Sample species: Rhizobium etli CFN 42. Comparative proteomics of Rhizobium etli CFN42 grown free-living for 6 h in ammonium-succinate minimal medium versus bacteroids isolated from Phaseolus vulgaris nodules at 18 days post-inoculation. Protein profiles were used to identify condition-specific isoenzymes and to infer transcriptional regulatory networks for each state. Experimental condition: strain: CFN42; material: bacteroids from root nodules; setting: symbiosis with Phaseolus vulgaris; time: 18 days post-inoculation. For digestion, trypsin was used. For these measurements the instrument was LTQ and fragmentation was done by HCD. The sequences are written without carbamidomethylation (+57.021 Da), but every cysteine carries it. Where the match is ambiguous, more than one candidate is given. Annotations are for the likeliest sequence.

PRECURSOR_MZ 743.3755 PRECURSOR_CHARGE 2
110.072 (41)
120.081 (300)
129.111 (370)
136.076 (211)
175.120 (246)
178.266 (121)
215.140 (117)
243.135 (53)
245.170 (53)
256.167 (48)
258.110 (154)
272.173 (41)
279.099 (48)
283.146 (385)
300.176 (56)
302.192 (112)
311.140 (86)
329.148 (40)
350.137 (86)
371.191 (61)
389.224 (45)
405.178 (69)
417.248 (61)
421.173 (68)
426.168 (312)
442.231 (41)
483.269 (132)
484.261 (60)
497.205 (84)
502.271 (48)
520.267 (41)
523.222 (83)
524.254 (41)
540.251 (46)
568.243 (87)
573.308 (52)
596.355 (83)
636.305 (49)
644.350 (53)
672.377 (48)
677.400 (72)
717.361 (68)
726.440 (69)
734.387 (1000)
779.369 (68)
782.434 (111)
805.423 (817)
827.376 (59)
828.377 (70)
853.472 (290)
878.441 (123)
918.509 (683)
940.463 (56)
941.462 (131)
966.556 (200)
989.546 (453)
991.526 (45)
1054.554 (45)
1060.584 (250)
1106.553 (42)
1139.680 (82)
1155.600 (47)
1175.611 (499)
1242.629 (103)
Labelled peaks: 175.120 y1 +R; 524.254 y4 +GYE; 734.387 y6 +PL; 805.423 y7 +A; 918.509 y8 +L; 989.546 y9 +A; 1060.584 y10 +A; 1175.611 y11 +D; 311.140 b2 +FY; 426.168 b3 +D; 497.205 b4 +A; 568.243 b5 +A; 717.361 y6-NH3; 283.146 a2; 540.251 a5; 256.167 internal AAL; 258.110 internal DAA; 279.099 internal YD; 350.137 internal YDA; 371.191 internal DAAL; 421.173 internal YDAA; 120.081 immonium F; 136.076 immonium Y
First choice: FYDAALAPLGYER (0.99)
PTMs: none | Formula: C70H100N16O20 | Calculated mass: 1484.7300 Da | Explained intensity: 63% | Bond coverage: 8 of 12 | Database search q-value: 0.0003 | Protein's organism: Rhizobium etli